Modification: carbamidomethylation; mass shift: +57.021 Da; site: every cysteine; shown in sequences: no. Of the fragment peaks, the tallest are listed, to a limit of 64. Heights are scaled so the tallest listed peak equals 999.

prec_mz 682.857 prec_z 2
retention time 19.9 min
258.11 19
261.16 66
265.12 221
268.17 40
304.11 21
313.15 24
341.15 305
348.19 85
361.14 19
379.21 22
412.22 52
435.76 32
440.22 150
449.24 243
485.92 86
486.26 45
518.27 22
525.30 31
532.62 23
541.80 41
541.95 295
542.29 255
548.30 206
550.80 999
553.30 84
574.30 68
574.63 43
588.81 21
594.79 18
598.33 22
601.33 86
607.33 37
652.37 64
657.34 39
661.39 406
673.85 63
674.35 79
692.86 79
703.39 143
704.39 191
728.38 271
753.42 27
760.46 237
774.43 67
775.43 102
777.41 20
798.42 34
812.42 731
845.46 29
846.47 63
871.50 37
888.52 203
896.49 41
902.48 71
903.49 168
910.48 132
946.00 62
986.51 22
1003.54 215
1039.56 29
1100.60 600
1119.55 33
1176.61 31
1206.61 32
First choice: YTPDQVLVTSGGK - 0.99
Modifications: none; Chemical formula: C60H97N15O21; Calculated mass: 1363.6983 Da; Share of listed intensity explained: 59%; Bonds covered: 10 of 12; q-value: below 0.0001; Taxon: Myxococcus xanthus; Measured neutral mass: 1363.699 Da; Stretches of unproven order: G11-K13
Fragment annotation: y3 (261.16), b2 (265.12), int(PDQ) (341.15), y4 (348.19), y9-H2O²⁺ (435.76), int(PDQV) (440.22), y5 (449.24), y11-H2O²⁺ (541.80), y11-NH3²⁺ (542.29), y6 (548.30), y11²⁺ (550.80), int(PDQVL) (553.30), y12²⁺ (601.33), int(PDQVLV) (652.37), y7 (661.39), prec-H2O²⁺ (673.85), prec-H2O²⁺ iso1 (674.35), y8 (760.46), y9-NH3 (871.50), y9 (888.52), y10-NH3 (986.51), y10 (1003.54), y11 (1100.60)

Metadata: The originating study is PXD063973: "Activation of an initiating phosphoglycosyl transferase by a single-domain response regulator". The sample was prepared from Myxococcus xanthus DK 1622. Conditions of this sample: strain: DK1622 background; material: cells. Proteolysis: trypsin. Note that the data were acquired on Orbitrap Exploris 480 with HCD fragmentation.